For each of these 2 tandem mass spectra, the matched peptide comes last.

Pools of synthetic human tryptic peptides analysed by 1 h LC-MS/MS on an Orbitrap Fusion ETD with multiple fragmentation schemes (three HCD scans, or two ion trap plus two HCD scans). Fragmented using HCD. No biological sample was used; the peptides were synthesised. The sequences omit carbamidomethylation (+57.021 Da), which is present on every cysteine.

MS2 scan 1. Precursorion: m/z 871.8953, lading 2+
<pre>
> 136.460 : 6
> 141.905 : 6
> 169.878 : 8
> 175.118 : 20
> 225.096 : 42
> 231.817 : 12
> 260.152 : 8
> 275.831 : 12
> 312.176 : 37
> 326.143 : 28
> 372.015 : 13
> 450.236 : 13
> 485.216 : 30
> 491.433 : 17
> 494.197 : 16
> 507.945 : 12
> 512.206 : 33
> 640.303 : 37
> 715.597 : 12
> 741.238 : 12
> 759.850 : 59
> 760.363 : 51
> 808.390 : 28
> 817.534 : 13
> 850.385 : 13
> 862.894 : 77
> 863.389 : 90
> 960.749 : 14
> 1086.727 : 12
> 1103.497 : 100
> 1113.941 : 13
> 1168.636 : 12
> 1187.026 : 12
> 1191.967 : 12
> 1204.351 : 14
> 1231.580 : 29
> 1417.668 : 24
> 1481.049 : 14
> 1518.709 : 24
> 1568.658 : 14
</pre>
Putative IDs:
  SHTGEKPYECLEHR - high, 90%
Theoretical neutral mass: 1741.7842 Da; Stretches of unproven order: S1-H2, G4-E5, P7-E12
Assignments: y8 (1103.497) | parent-NH3(2+) (863.389) | parent-H2O(2+) (862.894) | y12(2+) (759.850) | b2 (225.096) | b6 (640.303) | y2 (312.176) | b5 (512.206) | y9 (1231.580) | b3 (326.143) | y12 (1518.709) | y11 (1417.668) | y1 (175.118) | b5-H2O (494.197) | b13 (1568.658)

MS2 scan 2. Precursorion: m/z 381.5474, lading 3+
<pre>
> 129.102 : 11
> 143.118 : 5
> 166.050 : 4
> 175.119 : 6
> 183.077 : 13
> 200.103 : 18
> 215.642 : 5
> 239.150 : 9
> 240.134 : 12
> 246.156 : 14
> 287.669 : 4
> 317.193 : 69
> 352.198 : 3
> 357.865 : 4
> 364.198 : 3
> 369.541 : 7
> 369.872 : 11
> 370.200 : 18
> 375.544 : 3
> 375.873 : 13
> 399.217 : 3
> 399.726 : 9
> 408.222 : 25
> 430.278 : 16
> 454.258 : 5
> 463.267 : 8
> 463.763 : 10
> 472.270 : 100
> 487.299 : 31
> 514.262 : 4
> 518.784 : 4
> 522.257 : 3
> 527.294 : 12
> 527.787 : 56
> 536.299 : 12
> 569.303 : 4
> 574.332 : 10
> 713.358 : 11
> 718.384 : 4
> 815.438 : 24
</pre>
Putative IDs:
  AQKPGSSGLAAR - very high, 99%
Theoretical neutral mass: 1141.6204 Da; Stretches of unproven order: G5-S6
Assignments: y10(2+) (472.270) | y3 (317.193) | y11-NH3(2+) (527.787) | y5 (487.299) | y9(2+) (408.222) | y9 (815.438) | b2 (200.103) | y4 (430.278) | y2 (246.156) | b2-NH3 (183.077) | parent-NH3(3+) (375.873) | y11(2+) (536.299) | y11-H2O(2+) (527.294) | b8 (713.358) | y6 (574.332) | y10-H2O(2+) (463.267) | y1 (175.119) | y4(2+) (215.642) | y8 (718.384) | y6(2+) (287.669) | b6 (569.303) | parent-H2O(3+) (375.544) | y9-H2O(2+) (399.217)